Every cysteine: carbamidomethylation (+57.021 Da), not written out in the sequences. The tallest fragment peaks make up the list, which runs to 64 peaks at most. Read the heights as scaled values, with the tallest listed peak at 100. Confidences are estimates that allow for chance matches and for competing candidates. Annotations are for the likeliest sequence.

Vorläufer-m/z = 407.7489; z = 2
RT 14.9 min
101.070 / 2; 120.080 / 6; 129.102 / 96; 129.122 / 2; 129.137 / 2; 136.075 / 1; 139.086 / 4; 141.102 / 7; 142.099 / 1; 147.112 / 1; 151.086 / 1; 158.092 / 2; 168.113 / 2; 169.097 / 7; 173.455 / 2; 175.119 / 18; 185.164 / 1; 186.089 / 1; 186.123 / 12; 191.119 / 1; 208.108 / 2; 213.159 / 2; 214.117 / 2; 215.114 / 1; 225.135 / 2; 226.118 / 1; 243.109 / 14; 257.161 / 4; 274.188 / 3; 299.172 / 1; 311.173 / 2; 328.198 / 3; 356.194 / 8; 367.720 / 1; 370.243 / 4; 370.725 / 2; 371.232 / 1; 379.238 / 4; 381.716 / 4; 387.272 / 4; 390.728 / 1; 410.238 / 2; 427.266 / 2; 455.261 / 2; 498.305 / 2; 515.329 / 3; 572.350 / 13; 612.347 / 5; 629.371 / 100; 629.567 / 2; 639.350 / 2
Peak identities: Q immonium at 101.070, y(1)-NH3 at 158.092, b(2)-H2O at 168.113, b(2)-NH3 at 169.097, y(1) at 175.119, int LV-CO at 185.164, b(2) at 186.123, int LV at 213.159, b(3)-H2O at 225.135, b(3)-NH3 at 226.118, int GGQ at 243.109, y(2)-NH3 at 257.161, y(2) at 274.188, int GQL at 299.172, int GGQL at 356.194, y(3)-NH3 at 370.243, y(7)-NH3^2+ at 370.725, y(7)^2+ at 379.238, y(3) at 387.272, y(4)-NH3 at 498.305, y(4) at 515.329, y(5) at 572.350, y(6)-NH3 at 612.347, y(6) at 629.371
Proposed peptide: GKGGQLVR
Match confidence: 99%
Other contenders: -
Calculated monoisotopic mass: 813.4821 Da
Explained intensity: 59%
Backbone bonds with an ion: 7 of 7
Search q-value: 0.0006
Order not shown by the fragments: none

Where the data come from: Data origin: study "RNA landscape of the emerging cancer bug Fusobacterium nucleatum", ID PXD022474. The sample under study is from Fusobacterium nucleatum subsp. nucleatum ATCC 23726. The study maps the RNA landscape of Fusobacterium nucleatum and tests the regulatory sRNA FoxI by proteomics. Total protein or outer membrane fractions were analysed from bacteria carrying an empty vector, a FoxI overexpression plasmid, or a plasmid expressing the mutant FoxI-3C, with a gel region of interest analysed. Recorded for this sample: strain: ATCC 23726. Peptides were generated by digestion with trypsin. Which instrument and fragmentation? Orbitrap Fusion and HCD.